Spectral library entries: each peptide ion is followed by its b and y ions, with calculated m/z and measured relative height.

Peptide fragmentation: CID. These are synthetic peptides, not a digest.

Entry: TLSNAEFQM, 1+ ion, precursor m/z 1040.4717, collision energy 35
<mz>302.171</mz><i>0.01</i> b3
<mz>416.214</mz><i>0.03</i> b4
<mz>425.185</mz><i>0.13</i> y3
<mz>487.251</mz><i>0.12</i> b5
<mz>554.228</mz><i>0.11</i> y4
<mz>616.294</mz><i>0.38</i> b6
<mz>625.265</mz><i>0.10</i> y5
<mz>739.308</mz><i>0.12</i> y6
<mz>763.362</mz><i>0.54</i> b7
<mz>826.340</mz><i>0.43</i> y7
<mz>891.421</mz><i>1.00</i> b8
<mz>939.424</mz><i>0.01</i> y8

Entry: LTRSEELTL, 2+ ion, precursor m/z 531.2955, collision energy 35
<mz>215.139</mz><i>0.07</i> b2
<mz>233.150</mz><i>0.29</i> y2
<mz>294.161</mz><i>0.01</i> b5++
<mz>346.234</mz><i>0.05</i> y3
<mz>358.682</mz><i>0.01</i> b6++
<mz>371.240</mz><i>0.02</i> b3
<mz>415.224</mz><i>0.06</i> b7++
<mz>424.230</mz><i>0.02</i> y7++
<mz>458.272</mz><i>0.07</i> b4
<mz>465.748</mz><i>1.00</i> b8++
<mz>474.753</mz><i>0.09</i> y8++
<mz>475.276</mz><i>0.09</i> y4
<mz>587.315</mz><i>0.05</i> b5
<mz>604.319</mz><i>0.01</i> y5
<mz>691.351</mz><i>0.02</i> y6
<mz>716.357</mz><i>0.11</i> b6
<mz>829.441</mz><i>0.56</i> b7
<mz>847.452</mz><i>0.04</i> y7
<mz>930.489</mz><i>0.23</i> b8
<mz>948.500</mz><i>0.01</i> y8

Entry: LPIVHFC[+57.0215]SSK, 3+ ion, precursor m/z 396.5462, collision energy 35
<mz>147.113</mz><i>0.01</i> y1
<mz>161.092</mz><i>0.01</i> y3++
<mz>211.144</mz><i>0.03</i> b2
<mz>234.145</mz><i>0.01</i> y2
<mz>241.107</mz><i>0.01</i> y4++
<mz>280.681</mz><i>0.02</i> b5++
<mz>314.642</mz><i>0.02</i> y5++
<mz>321.177</mz><i>0.01</i> y3
<mz>324.228</mz><i>0.01</i> b3
<mz>354.216</mz><i>0.01</i> b6++
<mz>383.171</mz><i>0.02</i> y6++
<mz>423.297</mz><i>0.01</i> b4
<mz>432.705</mz><i>0.03</i> y7++
<mz>434.231</mz><i>0.01</i> b7++
<mz>477.747</mz><i>0.01</i> b8++
<mz>481.208</mz><i>0.01</i> y4
<mz>489.247</mz><i>0.23</i> y8++
<mz>521.263</mz><i>0.01</i> b9++
<mz>537.774</mz><i>1.00</i> y9++
<mz>560.355</mz><i>0.01</i> b5
<mz>628.276</mz><i>0.01</i> y5
<mz>707.424</mz><i>0.01</i> b6
<mz>765.335</mz><i>0.01</i> y6
<mz>864.403</mz><i>0.01</i> y7

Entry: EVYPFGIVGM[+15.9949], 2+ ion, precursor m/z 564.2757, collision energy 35
<mz>166.053</mz><i>0.05</i> y1
<mz>223.075</mz><i>0.15</i> y2
<mz>229.118</mz><i>0.02</i> b2
<mz>322.143</mz><i>0.70</i> y3
<mz>392.182</mz><i>0.11</i> b3
<mz>435.227</mz><i>0.05</i> y4
<mz>489.234</mz><i>0.07</i> b4
<mz>492.249</mz><i>0.07</i> y5
<mz>636.303</mz><i>0.05</i> b5
<mz>639.317</mz><i>0.01</i> y6
<mz>693.324</mz><i>0.04</i> b6
<mz>736.370</mz><i>0.26</i> y7
<mz>806.408</mz><i>1.00</i> b7
<mz>899.433</mz><i>0.01</i> y8
<mz>905.477</mz><i>0.14</i> b8
<mz>962.498</mz><i>0.05</i> b9

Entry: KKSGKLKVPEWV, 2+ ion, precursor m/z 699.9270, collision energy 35
<mz>257.197</mz><i>0.05</i> b2
<mz>304.166</mz><i>0.14</i> y2
<mz>344.229</mz><i>0.02</i> b3
<mz>379.216</mz><i>0.04</i> y6++
<mz>401.251</mz><i>0.02</i> b4
<mz>433.208</mz><i>0.01</i> y3
<mz>528.316</mz><i>0.04</i> y9++
<mz>529.346</mz><i>0.12</i> b5
<mz>530.261</mz><i>0.56</i> y4
<mz>548.348</mz><i>0.12</i> b10++
<mz>629.329</mz><i>0.32</i> y5
<mz>635.880</mz><i>0.52</i> y11++
<mz>641.388</mz><i>1.00</i> b11++
<mz>642.430</mz><i>0.12</i> b6
<mz>757.424</mz><i>0.03</i> y6
<mz>770.525</mz><i>0.12</i> b7
<mz>869.593</mz><i>0.61</i> b8
<mz>870.508</mz><i>0.20</i> y7
<mz>966.646</mz><i>0.01</i> b9
<mz>998.603</mz><i>0.03</i> y8
<mz>1055.625</mz><i>0.09</i> y9
<mz>1095.688</mz><i>0.15</i> b10
<mz>1142.657</mz><i>0.21</i> y10
<mz>1270.752</mz><i>0.01</i> y11

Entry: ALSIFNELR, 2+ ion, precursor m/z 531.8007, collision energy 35
<mz>175.119</mz><i>0.06</i> y1
<mz>185.128</mz><i>0.17</i> b2
<mz>266.148</mz><i>0.01</i> y4++
<mz>272.160</mz><i>0.13</i> b3
<mz>288.203</mz><i>0.20</i> y2
<mz>339.682</mz><i>0.13</i> y5++
<mz>385.245</mz><i>0.09</i> b4
<mz>417.246</mz><i>0.07</i> y3
<mz>439.740</mz><i>0.33</i> y7++
<mz>496.282</mz><i>0.01</i> y8++
<mz>531.289</mz><i>0.01</i> y4
<mz>532.313</mz><i>0.01</i> b5
<mz>646.356</mz><i>0.02</i> b6
<mz>678.357</mz><i>1.00</i> y5
<mz>775.398</mz><i>0.04</i> b7
<mz>791.441</mz><i>0.22</i> y6
<mz>878.473</mz><i>0.94</i> y7
<mz>888.483</mz><i>0.04</i> b8
<mz>991.557</mz><i>0.01</i> y8

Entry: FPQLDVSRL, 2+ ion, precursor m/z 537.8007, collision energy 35
<mz>245.128</mz><i>0.08</i> b2
<mz>288.203</mz><i>0.02</i> y2
<mz>295.169</mz><i>0.01</i> y5++
<mz>373.187</mz><i>0.10</i> b3
<mz>375.235</mz><i>0.17</i> y3
<mz>415.740</mz><i>0.05</i> y7++
<mz>464.267</mz><i>1.00</i> y8++
<mz>474.303</mz><i>0.16</i> y4
<mz>486.271</mz><i>0.11</i> b4
<mz>589.330</mz><i>0.32</i> y5
<mz>601.298</mz><i>0.08</i> b5
<mz>700.366</mz><i>0.02</i> b6
<mz>702.414</mz><i>0.31</i> y6
<mz>787.398</mz><i>0.01</i> b7
<mz>830.473</mz><i>0.28</i> y7
<mz>927.526</mz><i>0.02</i> y8
<mz>943.500</mz><i>0.01</i> b8

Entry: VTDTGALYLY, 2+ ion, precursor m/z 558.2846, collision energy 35
<mz>182.081</mz><i>0.29</i> y1
<mz>201.123</mz><i>0.01</i> b2
<mz>295.165</mz><i>0.01</i> y2
<mz>316.150</mz><i>0.01</i> b3
<mz>417.198</mz><i>0.01</i> b4
<mz>458.229</mz><i>0.07</i> y3
<mz>474.219</mz><i>0.15</i> b5
<mz>571.313</mz><i>0.01</i> y4
<mz>642.350</mz><i>0.39</i> y5
<mz>658.341</mz><i>0.01</i> b7
<mz>699.371</mz><i>0.01</i> y6
<mz>800.419</mz><i>0.01</i> y7
<mz>821.404</mz><i>0.03</i> b8
<mz>915.446</mz><i>0.01</i> y8
<mz>934.488</mz><i>1.00</i> b9

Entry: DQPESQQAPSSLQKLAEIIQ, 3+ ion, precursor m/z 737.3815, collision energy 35
<mz>244.093</mz><i>0.02</i> b2
<mz>260.160</mz><i>0.04</i> y2
<mz>341.146</mz><i>0.01</i> b3
<mz>373.245</mz><i>0.02</i> y3
<mz>470.188</mz><i>0.01</i> b4
<mz>471.785</mz><i>0.01</i> y8++
<mz>502.287</mz><i>0.04</i> y4
<mz>528.327</mz><i>0.01</i> y9++
<mz>557.220</mz><i>0.01</i> b5
<mz>573.324</mz><i>0.02</i> y5
<mz>615.359</mz><i>0.01</i> y11++
<mz>663.885</mz><i>0.04</i> y12++
<mz>685.279</mz><i>0.01</i> b6
<mz>686.408</mz><i>0.02</i> y6
<mz>699.404</mz><i>0.04</i> y13++
<mz>762.868</mz><i>0.01</i> b14++
<mz>763.433</mz><i>0.01</i> y14++
<mz>813.337</mz><i>0.02</i> b7
<mz>814.503</mz><i>0.02</i> y7
<mz>819.410</mz><i>0.04</i> b15++
<mz>827.462</mz><i>0.02</i> y15++
<mz>854.929</mz><i>0.20</i> b16++
<mz>884.374</mz><i>0.05</i> b8
<mz>919.450</mz><i>0.24</i> b17++
<mz>935.499</mz><i>0.01</i> y17++
<mz>942.562</mz><i>0.02</i> y8
<mz>975.992</mz><i>0.59</i> b18++
<mz>981.427</mz><i>0.01</i> b9
<mz>984.026</mz><i>0.10</i> y18++
<mz>1032.534</mz><i>1.00</i> b19++
<mz>1048.055</mz><i>0.01</i> y19++
<mz>1055.646</mz><i>0.01</i> y9
<mz>1068.459</mz><i>0.01</i> b10
<mz>1142.678</mz><i>0.01</i> y10
<mz>1155.491</mz><i>0.01</i> b11
<mz>1229.710</mz><i>0.01</i> y11
<mz>1268.575</mz><i>0.01</i> b12
<mz>1326.763</mz><i>0.01</i> y12
<mz>1396.634</mz><i>0.01</i> b13
<mz>1397.800</mz><i>0.01</i> y13
<mz>1524.729</mz><i>0.01</i> b14
<mz>1525.858</mz><i>0.01</i> y14
<mz>1637.813</mz><i>0.01</i> b15
<mz>1708.850</mz><i>0.01</i> b16

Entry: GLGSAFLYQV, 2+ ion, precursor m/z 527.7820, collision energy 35
<mz>171.113</mz><i>0.26</i> b2
<mz>228.134</mz><i>0.20</i> b3
<mz>246.145</mz><i>0.24</i> y2
<mz>315.166</mz><i>0.05</i> b4
<mz>386.203</mz><i>0.19</i> b5
<mz>409.208</mz><i>1.00</i> y3
<mz>533.272</mz><i>0.03</i> b6
<mz>646.356</mz><i>0.52</i> b7
<mz>669.361</mz><i>0.20</i> y5
<mz>740.398</mz><i>0.03</i> y6
<mz>809.419</mz><i>0.22</i> b8
<mz>827.430</mz><i>0.04</i> y7
<mz>884.451</mz><i>0.01</i> y8
<mz>937.478</mz><i>0.44</i> b9

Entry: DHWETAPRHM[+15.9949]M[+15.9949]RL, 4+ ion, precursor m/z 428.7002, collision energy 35
<mz>127.050</mz><i>0.01</i> b2++
<mz>132.102</mz><i>0.01</i> y1
<mz>218.123</mz><i>0.01</i> y3++
<mz>220.090</mz><i>0.01</i> b3++
<mz>240.449</mz><i>0.01</i> y5+++
<mz>253.093</mz><i>0.12</i> b2
<mz>284.611</mz><i>0.01</i> b4++
<mz>288.203</mz><i>0.01</i> y2
<mz>291.641</mz><i>0.04</i> y4++
<mz>324.834</mz><i>0.15</i> y7+++
<mz>331.823</mz><i>0.01</i> b8+++
<mz>335.135</mz><i>0.05</i> b5++
<mz>348.513</mz><i>0.04</i> y8+++
<mz>360.170</mz><i>0.01</i> y5++
<mz>370.654</mz><i>0.04</i> b6++
<mz>377.509</mz><i>0.04</i> b9+++
<mz>435.238</mz><i>0.01</i> y3
<mz>438.221</mz><i>0.01</i> y6++
<mz>439.172</mz><i>0.04</i> b3
<mz>486.747</mz><i>0.85</i> y7++
<mz>487.236</mz><i>1.00</i> y11+++
<mz>497.230</mz><i>0.01</i> b8++
<mz>522.266</mz><i>0.16</i> y8++
<mz>527.566</mz><i>0.02</i> b12+++
<mz>532.922</mz><i>0.01</i> y12+++
<mz>565.760</mz><i>0.07</i> b9++
<mz>568.215</mz><i>0.13</i> b4
<mz>572.789</mz><i>0.16</i> y9++
<mz>582.274</mz><i>0.02</i> y4
<mz>637.311</mz><i>0.02</i> y10++
<mz>639.278</mz><i>0.01</i> b10++
<mz>669.263</mz><i>0.10</i> b5
<mz>719.333</mz><i>0.01</i> y5
<mz>730.350</mz><i>0.01</i> y11++
<mz>740.300</mz><i>0.01</i> b6
<mz>875.434</mz><i>0.01</i> y6
<mz>993.454</mz><i>0.01</i> b8

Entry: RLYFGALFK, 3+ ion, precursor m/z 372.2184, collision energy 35
<mz>147.113</mz><i>0.13</i> y1
<mz>204.136</mz><i>0.10</i> y3++
<mz>217.132</mz><i>0.02</i> b3++
<mz>239.655</mz><i>0.12</i> y4++
<mz>268.166</mz><i>0.36</i> y5++
<mz>270.192</mz><i>0.08</i> b2
<mz>290.666</mz><i>0.13</i> b4++
<mz>294.181</mz><i>0.46</i> y2
<mz>319.176</mz><i>0.35</i> b5++
<mz>341.700</mz><i>0.19</i> y6++
<mz>354.695</mz><i>1.00</i> b6++
<mz>407.265</mz><i>0.46</i> y3
<mz>411.237</mz><i>0.17</i> b7++
<mz>423.231</mz><i>0.06</i> y7++
<mz>433.256</mz><i>0.61</i> b3
<mz>478.302</mz><i>0.20</i> y4
<mz>484.771</mz><i>0.05</i> b8++
<mz>535.324</mz><i>0.58</i> y5
<mz>580.324</mz><i>0.21</i> b4
<mz>637.346</mz><i>0.20</i> b5
<mz>682.392</mz><i>0.04</i> y6
<mz>708.383</mz><i>0.09</i> b6
<mz>821.467</mz><i>0.01</i> b7